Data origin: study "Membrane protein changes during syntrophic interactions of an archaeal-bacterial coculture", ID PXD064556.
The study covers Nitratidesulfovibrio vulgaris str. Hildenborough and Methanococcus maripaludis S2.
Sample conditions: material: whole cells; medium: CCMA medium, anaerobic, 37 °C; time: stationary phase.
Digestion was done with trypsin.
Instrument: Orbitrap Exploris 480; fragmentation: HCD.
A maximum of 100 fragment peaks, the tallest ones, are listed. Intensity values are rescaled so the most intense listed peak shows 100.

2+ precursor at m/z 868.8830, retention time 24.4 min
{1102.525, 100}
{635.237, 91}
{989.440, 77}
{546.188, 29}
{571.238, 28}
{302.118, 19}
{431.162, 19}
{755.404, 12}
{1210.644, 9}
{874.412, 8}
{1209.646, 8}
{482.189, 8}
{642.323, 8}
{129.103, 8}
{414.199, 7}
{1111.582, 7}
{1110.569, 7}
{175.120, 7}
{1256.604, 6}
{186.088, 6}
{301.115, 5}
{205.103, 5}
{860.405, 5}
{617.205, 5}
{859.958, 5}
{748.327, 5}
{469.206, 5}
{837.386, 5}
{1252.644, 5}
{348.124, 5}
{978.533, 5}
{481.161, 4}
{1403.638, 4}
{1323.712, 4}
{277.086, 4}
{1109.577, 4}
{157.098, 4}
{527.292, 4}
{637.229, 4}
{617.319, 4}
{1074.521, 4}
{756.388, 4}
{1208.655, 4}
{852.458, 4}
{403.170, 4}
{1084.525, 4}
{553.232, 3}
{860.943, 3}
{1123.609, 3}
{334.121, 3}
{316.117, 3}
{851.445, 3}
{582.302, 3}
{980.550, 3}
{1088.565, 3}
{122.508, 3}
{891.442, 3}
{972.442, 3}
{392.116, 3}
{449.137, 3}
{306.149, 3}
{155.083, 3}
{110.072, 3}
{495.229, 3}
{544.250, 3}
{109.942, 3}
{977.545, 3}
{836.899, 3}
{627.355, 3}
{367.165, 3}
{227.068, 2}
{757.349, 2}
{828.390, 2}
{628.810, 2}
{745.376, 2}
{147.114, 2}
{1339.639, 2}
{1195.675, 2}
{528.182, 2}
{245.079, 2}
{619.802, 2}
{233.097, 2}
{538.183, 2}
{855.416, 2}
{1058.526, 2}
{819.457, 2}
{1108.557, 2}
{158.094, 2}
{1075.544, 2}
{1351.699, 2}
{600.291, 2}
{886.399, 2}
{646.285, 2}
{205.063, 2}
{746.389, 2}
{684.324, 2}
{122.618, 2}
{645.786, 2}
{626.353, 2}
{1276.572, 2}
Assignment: TMDLRQEDLPGM[Oxidation]EDA - firm, 99%
Modifications: oxidation on M12; Calculated monoisotopic mass: 1735.7393 Da; Explained intensity: 64%; Protein match: Reductase, iron-sulfur binding subunit, putative (DVU_1289, Q72CJ4); Order taken from the database: T1-M2, E13-A15
Annotation: {"y3 +EDA": 334.121, "y4 +M[Oxidation]": 481.161, "y5 +G": 538.183, "y6 +P": 635.237, "y7 +L": 748.327, "y11": 1276.572, "b2 +TM": 233.097, "b3 +D": 348.124, "b5 +LR": 617.319, "b6 +Q": 745.376, "b7 +E": 874.412, "b8 +D": 989.440, "b8++": 495.229, "b9 +L": 1102.525, "b10++ +P": 600.291, "b11 +G": 1256.604, "b11++": 628.810, "b12 +M[Oxidation]": 1403.638, "y3-H2O": 316.117, "y6-CH4SO": 571.238, "y7-CH4SO": 684.324, "b9-H2O": 1084.525, "b11-H2O++": 619.802, "b12-CH4SO": 1339.639, "a2": 205.103, "PG internal": 155.083, "GM[Oxidation] internal": 205.063, "ED-H2O internal": 227.068, "ED internal": 245.079, "M[Oxidation]E internal": 277.086, "PGM[Oxidation] internal": 302.118, "M[Oxidation]ED internal": 392.116, "PGM[Oxidation]E internal": 431.162, "GM[Oxidation]ED internal": 449.137, "PGM[Oxidation]ED internal": 546.188}
Apparently also in the isolation window: NADLIVMGTTGKTGLDK/2 at m/z 867.46, with y1 147.114, b2 186.088, b3 301.115, b4 414.199, b6 626.353, y8 819.457